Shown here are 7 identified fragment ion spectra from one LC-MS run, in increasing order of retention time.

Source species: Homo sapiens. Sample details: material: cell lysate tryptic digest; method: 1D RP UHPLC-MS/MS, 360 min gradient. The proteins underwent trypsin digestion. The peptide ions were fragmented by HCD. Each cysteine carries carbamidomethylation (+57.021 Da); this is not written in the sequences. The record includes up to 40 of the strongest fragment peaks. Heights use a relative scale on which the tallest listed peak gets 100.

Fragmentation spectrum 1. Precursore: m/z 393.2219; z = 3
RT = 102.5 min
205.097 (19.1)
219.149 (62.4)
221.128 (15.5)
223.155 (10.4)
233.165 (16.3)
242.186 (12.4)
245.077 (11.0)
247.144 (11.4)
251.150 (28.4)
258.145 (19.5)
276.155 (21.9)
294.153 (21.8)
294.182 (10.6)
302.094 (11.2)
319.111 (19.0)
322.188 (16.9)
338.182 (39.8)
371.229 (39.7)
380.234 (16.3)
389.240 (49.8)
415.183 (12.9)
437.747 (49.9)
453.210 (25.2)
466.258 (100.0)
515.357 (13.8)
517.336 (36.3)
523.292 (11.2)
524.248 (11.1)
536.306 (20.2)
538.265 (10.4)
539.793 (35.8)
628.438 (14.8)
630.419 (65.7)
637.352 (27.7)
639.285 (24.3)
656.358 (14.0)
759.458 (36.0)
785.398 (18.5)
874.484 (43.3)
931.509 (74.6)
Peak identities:
m/z 276.155: y2
m/z 389.240: y3
m/z 517.336: y4
m/z 630.419: y5
m/z 759.458: y6
m/z 380.234: y6 2+
m/z 874.484: y7
m/z 437.747: y7 2+
m/z 931.509: y8
m/z 466.258: y8 2+
m/z 539.793: y9 2+
m/z 247.144: b2
m/z 258.145: y2-H2O
m/z 371.229: y3-H2O
m/z 219.149: a2
m/z 205.097: int(FG)
m/z 242.186: int(IK)
m/z 245.077: int(N(deam)E)
m/z 415.183: int(GN(deam)EI)
Candidates:
#1 VFGN(deam)EIKLEK [99%]

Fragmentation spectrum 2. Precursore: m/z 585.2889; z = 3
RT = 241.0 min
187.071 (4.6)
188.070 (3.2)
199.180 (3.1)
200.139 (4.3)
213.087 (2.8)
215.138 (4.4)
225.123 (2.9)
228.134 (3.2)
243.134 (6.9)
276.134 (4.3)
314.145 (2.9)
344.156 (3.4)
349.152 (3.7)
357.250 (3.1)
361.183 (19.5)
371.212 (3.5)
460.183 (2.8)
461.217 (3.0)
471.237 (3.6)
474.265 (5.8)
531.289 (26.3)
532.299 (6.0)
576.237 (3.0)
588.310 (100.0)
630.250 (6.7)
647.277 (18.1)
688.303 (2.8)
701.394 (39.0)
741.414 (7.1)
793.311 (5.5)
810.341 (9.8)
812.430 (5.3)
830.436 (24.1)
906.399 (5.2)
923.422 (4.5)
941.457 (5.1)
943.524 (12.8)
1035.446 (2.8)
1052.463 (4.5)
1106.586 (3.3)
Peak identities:
m/z 361.183: y3
m/z 474.265: y4
m/z 531.289: y5
m/z 588.310: y6
m/z 701.394: y7
m/z 830.436: y8
m/z 943.524: y9
m/z 1106.586: y10
m/z 187.071: b2
m/z 576.237: b5
m/z 647.277: b6
m/z 810.341: b7
m/z 923.422: b8
m/z 1052.463: b9
m/z 344.156: y3-NH3
m/z 812.430: y8-H2O
m/z 630.250: b6-NH3
m/z 793.311: b7-NH3
m/z 906.399: b8-NH3
m/z 1035.446: b9-NH3
m/z 215.138: int(LE-CO)
m/z 225.123: int(LE-H2O)
m/z 228.134: int(LGG)
m/z 243.134: int(LE)
m/z 276.134: int(FQ)
m/z 314.145: int(QNA)
m/z 349.152: int(NAY)
m/z 461.217: int(AFQN)
Candidates:
#1 DAFQNAYLELGGLGER selected as M+1 [90%]

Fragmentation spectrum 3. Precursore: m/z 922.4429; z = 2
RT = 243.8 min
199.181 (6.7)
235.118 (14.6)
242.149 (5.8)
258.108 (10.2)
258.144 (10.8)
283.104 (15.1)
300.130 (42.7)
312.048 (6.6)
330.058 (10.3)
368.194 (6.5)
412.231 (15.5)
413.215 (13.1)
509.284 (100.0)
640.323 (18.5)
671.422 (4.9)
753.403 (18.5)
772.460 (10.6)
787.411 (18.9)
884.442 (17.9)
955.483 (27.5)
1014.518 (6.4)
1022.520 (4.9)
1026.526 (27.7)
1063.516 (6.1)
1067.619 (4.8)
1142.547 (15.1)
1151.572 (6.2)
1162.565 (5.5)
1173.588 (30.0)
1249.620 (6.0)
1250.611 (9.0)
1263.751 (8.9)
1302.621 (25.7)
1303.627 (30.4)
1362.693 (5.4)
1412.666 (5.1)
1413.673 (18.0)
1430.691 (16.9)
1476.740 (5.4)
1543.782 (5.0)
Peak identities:
m/z 412.231: y3
m/z 509.284: y4
m/z 640.323: y5
m/z 753.403: y6
m/z 884.442: y7
m/z 955.483: y8
m/z 1026.526: y9
m/z 1173.588: y10
m/z 1302.621: y11
m/z 1430.691: y12
m/z 1543.782: y13
m/z 300.130: b3
m/z 413.215: b4
m/z 258.144: y2-NH3
m/z 1412.666: y12-H2O
m/z 283.104: b3-NH3
m/z 1413.673: b13-H2O
m/z 235.118: int(PH)
m/z 242.149: int(QL)
m/z 258.108: int(QE)
m/z 1303.627: y11 M+1
Candidates:
#1 GNQLQEFAAMLMPHQK selected as M+1 [85%]
#2 other [15%]

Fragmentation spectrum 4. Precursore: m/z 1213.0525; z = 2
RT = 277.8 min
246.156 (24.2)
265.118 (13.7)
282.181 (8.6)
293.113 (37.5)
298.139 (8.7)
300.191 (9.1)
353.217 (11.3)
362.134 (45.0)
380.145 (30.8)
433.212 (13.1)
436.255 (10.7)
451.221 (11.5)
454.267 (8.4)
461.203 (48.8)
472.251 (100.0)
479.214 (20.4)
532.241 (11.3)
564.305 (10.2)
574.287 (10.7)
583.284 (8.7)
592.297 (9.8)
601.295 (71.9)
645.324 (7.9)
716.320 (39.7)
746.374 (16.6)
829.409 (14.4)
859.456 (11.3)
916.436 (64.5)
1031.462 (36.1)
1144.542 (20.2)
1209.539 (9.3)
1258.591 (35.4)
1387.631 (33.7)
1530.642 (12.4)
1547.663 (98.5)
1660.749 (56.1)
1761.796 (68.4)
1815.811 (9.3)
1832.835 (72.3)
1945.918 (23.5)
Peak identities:
m/z 246.156: y2
m/z 472.251: y4
m/z 601.295: y5
m/z 716.320: y6
m/z 829.409: y7
m/z 916.436: y8
m/z 1031.462: y9
m/z 1144.542: y10
m/z 1258.591: y11
m/z 1387.631: y12
m/z 1547.663: y13
m/z 1660.749: y14
m/z 1761.796: y15
m/z 1832.835: y16
m/z 1945.918: y17
m/z 293.113: b2
m/z 380.145: b3
m/z 479.214: b4
m/z 592.297: b5
m/z 583.284: y5-H2O
m/z 1530.642: y13-NH3
m/z 1815.811: y16-NH3
m/z 362.134: b3-H2O
m/z 461.203: b4-H2O
m/z 574.287: b5-H2O
m/z 645.324: b6-H2O
m/z 746.374: b7-H2O
m/z 859.456: b8-H2O
m/z 265.118: a2
m/z 451.221: a4
m/z 564.305: a5
m/z 282.181: int(SVI-H2O)
m/z 298.139: int(PEA)
m/z 300.191: int(SVI)
Candidates:
#1 YESVIATLCENLDSLDEPEAR selected as M+1 [90%]

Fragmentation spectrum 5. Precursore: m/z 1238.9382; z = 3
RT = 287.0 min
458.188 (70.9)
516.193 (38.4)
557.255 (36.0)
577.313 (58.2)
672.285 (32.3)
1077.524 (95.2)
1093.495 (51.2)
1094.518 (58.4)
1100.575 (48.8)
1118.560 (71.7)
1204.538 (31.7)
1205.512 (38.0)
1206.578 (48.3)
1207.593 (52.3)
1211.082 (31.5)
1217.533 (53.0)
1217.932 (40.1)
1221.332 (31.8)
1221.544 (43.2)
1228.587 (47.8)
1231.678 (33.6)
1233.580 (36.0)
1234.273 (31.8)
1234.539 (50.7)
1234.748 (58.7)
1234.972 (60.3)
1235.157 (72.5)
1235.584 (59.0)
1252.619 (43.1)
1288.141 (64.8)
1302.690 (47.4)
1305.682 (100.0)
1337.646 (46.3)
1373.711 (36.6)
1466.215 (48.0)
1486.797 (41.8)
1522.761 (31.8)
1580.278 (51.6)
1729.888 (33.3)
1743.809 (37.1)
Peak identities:
m/z 1118.560: y10
m/z 1302.690: y12
m/z 1373.711: y13
m/z 1486.797: y14
m/z 1729.888: y17
m/z 1252.619: y24 2+
m/z 1288.141: y25 2+
m/z 1337.646: y26 2+
m/z 1466.215: y28 2+
m/z 1522.761: y29 2+
m/z 1580.278: y30 2+
m/z 1233.580: b24-H2O 2+
Candidates:
#1 (ac)-LADDVDLEQVANETHGHVGADLAALCSEAALQAIR [90%]

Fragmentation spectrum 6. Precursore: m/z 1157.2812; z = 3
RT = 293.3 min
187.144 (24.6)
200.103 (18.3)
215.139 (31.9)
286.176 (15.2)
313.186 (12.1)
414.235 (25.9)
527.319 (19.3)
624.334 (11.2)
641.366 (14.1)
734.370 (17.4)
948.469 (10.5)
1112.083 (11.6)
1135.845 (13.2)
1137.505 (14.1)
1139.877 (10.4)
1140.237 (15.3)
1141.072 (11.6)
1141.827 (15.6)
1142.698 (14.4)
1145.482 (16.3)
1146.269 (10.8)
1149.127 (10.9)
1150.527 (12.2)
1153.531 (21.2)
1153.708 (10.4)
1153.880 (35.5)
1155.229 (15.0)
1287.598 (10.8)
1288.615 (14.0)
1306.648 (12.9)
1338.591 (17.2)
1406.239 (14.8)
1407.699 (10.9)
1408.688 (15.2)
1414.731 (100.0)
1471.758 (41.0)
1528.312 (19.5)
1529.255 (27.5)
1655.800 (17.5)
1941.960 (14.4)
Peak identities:
m/z 734.370: y7
m/z 1306.648: y12
m/z 1407.699: y13
m/z 1655.800: y15
m/z 1941.960: y18
m/z 1471.758: y27 2+
m/z 1528.312: y28 2+
m/z 215.139: b2
m/z 286.176: b3
m/z 414.235: b4
m/z 527.319: b5
m/z 641.366: b6
m/z 1406.239: y26-NH3 2+
m/z 624.334: b6-NH3
m/z 187.144: a2
m/z 200.103: int(AQ)
m/z 313.186: int(LAQ)
Candidates:
#1 TLAQLNPESSLFIIASKTFTTQETITNAETAK selected as M+1 [90%]

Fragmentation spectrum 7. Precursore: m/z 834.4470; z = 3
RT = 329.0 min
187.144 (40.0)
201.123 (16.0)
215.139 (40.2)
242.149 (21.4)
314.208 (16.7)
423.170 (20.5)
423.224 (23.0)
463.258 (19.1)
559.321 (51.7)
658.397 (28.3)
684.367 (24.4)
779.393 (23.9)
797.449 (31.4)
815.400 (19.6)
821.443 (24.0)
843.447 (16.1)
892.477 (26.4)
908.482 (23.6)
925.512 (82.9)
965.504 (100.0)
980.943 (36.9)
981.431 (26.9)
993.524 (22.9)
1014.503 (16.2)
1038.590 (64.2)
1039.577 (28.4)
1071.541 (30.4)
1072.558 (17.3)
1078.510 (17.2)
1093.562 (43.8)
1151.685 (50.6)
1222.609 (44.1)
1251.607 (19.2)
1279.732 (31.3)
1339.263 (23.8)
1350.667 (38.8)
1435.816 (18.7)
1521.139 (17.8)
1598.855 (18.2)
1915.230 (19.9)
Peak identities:
m/z 559.321: y5
m/z 658.397: y6
m/z 821.443: y7
m/z 908.482: y8
m/z 965.504: y9
m/z 1093.562: y10
m/z 1222.609: y11
m/z 1350.667: y12
m/z 684.367: b5
m/z 797.449: b6
m/z 925.512: b7
m/z 463.258: b7 2+
m/z 1038.590: b8
m/z 1151.685: b9
m/z 1279.732: b10
m/z 242.149: int(LQ)
Candidates:
#1 (carb)-LLREELQLLQEQGSYVGEVVR [99%]